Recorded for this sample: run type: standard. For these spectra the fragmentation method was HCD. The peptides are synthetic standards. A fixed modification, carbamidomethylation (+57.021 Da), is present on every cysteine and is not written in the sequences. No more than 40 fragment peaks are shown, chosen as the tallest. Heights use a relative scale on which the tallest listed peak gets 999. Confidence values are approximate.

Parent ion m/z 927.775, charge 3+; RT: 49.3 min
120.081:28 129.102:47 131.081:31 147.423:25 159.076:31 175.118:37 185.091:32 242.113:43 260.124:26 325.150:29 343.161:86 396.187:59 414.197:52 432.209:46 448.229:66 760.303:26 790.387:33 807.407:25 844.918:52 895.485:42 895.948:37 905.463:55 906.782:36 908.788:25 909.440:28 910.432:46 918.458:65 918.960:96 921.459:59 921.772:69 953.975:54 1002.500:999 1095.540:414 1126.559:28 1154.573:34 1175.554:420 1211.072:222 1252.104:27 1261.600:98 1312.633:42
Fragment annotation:
y1: 175.118
y3: 448.229
y6: 790.387
y15(2+): 844.918
y16(2+): 918.458
y17(2+): 953.975
y18(2+): 1002.500
y19(2+): 1095.540
y20(2+): 1175.554
y21(2+): 1211.072
y22(2+): 1261.600
b2: 159.076
b3: 260.124
b5: 432.209
b17(2+): 910.432
y16-H2O(2+): 909.440
b3-H2O: 242.113
b4-H2O: 343.161
b5-H2O: 414.197
b7-H2O: 760.303
a2: 131.081
prec-H2O(3+): 921.772
imm(F): 120.081
y16(2+) 13C: 918.960
Peptide: SATTACWPAFTVLGEARGDQVDWSR, 0.99
Mods: only the fixed ones; Formula: C121H181N35O39S; Calculated monoisotopic mass: 2780.2977 Da; Share of listed intensity explained: 84%; Bond coverage: 13 of 24; Residues whose order the peaks leave open: S1-A2, T11-R17, G18-D19, Q20-D22, W23-S24